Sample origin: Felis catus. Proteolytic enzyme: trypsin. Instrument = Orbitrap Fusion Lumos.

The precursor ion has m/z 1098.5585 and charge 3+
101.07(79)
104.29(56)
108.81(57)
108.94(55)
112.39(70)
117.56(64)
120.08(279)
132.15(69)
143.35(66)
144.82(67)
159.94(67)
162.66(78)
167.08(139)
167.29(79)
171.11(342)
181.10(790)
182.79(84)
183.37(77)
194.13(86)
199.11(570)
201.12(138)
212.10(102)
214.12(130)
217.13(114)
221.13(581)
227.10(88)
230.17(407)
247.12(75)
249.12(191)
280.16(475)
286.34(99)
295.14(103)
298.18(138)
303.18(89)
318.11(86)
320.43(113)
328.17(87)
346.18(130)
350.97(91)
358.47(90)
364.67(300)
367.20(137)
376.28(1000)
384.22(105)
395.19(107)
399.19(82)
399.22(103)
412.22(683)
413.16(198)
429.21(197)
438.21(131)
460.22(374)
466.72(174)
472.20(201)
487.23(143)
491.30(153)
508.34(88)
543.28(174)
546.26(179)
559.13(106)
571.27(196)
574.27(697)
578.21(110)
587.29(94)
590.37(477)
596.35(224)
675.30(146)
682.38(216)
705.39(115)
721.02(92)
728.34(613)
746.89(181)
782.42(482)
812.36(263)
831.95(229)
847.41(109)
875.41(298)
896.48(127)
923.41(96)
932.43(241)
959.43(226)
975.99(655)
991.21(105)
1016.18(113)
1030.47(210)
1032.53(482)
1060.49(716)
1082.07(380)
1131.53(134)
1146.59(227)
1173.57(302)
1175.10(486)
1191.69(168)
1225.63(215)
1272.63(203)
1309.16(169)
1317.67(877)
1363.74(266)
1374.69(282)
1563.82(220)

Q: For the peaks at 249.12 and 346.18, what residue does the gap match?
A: The interval measures 97.06 and matches proline (P), residue mass 97.05.

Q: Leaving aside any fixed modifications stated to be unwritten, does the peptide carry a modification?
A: Yes, the peptide has carbamidomethylation on C14, a TMT 6/10/11-plex tag on K21 and a TMT 6/10/11-plex tag on K26.

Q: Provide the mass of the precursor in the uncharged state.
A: 3292.654 Da, calculated as (m/z − 1.00728) × 3.

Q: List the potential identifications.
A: TFPTVNPSTGEVIC[Carbamidomethyl]QVAEGDK[TMT6plex]EDVDK[TMT6plex]
Confidence in the match: 0.99

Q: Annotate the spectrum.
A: 376.28 (y1), 491.30 (y2), 590.37 (y3), 705.39 (y4), 1191.69 (y6), 596.35 (y6++), 1363.74 (y8), 682.38 (y8++), 746.89 (y9++), 1563.82 (y10), 782.42 (y10++), 831.95 (y11++), 975.99 (y13++), 1032.53 (y14++), 1082.07 (y15++), 1146.59 (y16++), 1175.10 (y17++), 1225.63 (y18++), 1317.67 (y20++), 1374.69 (y21++), 249.12 (b2), 346.18 (b3), 1131.53 (b11), 1309.16 (y20-NH3++), 328.17 (b3-H2O), 429.21 (b4-H2O), 221.13 (a2), 171.11 (int VA), 181.10 (int PT-H2O), 199.11 (int PT), 201.12 (int TV), 212.10 (int NP), 214.12 (int VN), 280.16 (int PTV-H2O), 298.18 (int PTV), 399.22 (int GEVI), 412.22 (int PTVN), 472.20 (int PSTGE), 571.27 (int PSTGEV), 101.07 (Imm-Q), 120.08 (Imm-F), 230.17 (whole tag)

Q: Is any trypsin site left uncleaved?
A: 1, on the C-terminal side of K21.